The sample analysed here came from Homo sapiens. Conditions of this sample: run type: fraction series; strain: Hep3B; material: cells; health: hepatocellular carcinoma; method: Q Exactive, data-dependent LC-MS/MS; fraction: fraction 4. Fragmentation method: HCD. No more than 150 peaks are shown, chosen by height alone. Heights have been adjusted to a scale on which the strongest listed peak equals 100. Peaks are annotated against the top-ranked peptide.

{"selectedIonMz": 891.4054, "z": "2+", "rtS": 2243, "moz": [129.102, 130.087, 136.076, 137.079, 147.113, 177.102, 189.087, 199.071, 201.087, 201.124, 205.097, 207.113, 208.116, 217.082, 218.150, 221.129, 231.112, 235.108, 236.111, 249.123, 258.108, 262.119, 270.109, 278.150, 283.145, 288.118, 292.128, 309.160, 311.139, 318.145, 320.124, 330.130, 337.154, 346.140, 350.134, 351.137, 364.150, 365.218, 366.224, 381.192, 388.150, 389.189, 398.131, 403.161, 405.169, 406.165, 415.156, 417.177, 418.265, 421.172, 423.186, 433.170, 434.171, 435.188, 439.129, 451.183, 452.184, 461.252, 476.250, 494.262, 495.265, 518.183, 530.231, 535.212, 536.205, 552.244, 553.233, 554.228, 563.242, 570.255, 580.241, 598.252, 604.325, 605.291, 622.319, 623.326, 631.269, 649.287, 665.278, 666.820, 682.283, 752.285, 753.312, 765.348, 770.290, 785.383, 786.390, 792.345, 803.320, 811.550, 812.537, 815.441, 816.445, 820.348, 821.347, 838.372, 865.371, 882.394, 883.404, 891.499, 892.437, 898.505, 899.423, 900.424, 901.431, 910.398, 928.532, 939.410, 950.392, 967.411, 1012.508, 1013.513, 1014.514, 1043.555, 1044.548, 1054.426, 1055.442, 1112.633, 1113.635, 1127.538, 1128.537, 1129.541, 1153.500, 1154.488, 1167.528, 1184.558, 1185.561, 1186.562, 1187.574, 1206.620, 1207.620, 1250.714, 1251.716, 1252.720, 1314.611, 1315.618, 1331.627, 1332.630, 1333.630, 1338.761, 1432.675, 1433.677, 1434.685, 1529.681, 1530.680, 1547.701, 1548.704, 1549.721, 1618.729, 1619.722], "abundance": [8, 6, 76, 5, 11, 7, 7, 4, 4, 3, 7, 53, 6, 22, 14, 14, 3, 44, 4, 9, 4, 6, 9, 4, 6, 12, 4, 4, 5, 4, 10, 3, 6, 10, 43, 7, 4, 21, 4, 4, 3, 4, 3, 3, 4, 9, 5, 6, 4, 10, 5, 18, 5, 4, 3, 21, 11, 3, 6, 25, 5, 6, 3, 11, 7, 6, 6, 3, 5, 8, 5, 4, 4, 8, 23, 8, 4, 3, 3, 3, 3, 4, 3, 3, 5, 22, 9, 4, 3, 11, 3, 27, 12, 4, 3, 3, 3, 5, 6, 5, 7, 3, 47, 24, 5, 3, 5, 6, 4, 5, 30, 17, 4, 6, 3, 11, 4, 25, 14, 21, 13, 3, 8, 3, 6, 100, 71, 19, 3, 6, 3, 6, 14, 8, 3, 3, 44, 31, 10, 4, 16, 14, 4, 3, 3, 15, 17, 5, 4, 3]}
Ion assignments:
  129.102 y1-18
  130.087 y1-17
  136.076 Imm-Y
  137.079 Imm-Y 13C
  147.113 y1
  177.102 int FG-28
  189.087 int DT-28
  199.071 int DT-18
  201.124 y2-17
  205.097 int FG
  207.113 a2
  208.116 a2 13C
  217.082 int DT
  218.150 y2
  221.129 int TF-28
  231.112 int TF-18
  235.108 b2
  236.111 b2 13C
  249.123 int TF
  258.108 int QE
  270.109 int ADT-18
  288.118 int ADT
  292.128 int YQ
  320.124 int FGD
  346.140 int DTF-18
  350.134 b3
  351.137 b3 13C
  364.150 int DTF
  365.218 y3
  366.224 y3 13C
  403.161 int YQE-18
  421.172 int YQE
  423.186 a4
  433.170 b4-18
  434.171 b4-18 13C
  435.188 int ADTF
  451.183 b4
  452.184 b4 13C
  476.250 y4-18
  494.262 y4
  495.265 y4 13C
  535.212 int NYQE
  570.255 a5
  580.241 b5-18
  598.252 b5
  605.291 y5-17
  622.319 y5
  623.326 y5 13C
  752.285 b7-18
  765.348 y13-18^2+
  785.383 y6
  786.390 y6 13C
  865.371 b8-18
  882.394 prec-18^2+
  899.423 y7
  900.424 y7 13C
  901.431 y7 13C2
  1012.508 y8
  1013.513 y8 13C
  1014.514 y8 13C2
  1127.538 y9
  1128.537 y9 13C
  1129.541 y9 13C2
  1167.528 y10-17
  1184.558 y10
  1185.561 y10 13C
  1186.562 y10 13C2
  1187.574 y10 13C3
  1314.611 y11-17
  1315.618 y11-17 13C
  1331.627 y11
  1332.630 y11 13C
  1333.630 y11 13C2
  1432.675 y12
  1433.677 y12 13C
  1434.685 y12 13C2
  1529.681 y13-18
  1530.680 y13-17
  1547.701 y13
  1548.704 y13 13C
  1549.721 y13 13C2
  1618.729 y14
  1619.722 y14 13C
Sequence: YADTFGDINYQEFAK
Match confidence: 99%
Formula: C82H112N18O27
Backbone bonds with an ion: 14 of 14
From protein: 116 kDa U5 small nuclear ribonucleoprotein component (EFTUD2, Q15029)
Species: Homo sapiens
Order not fixed by the main ion series: none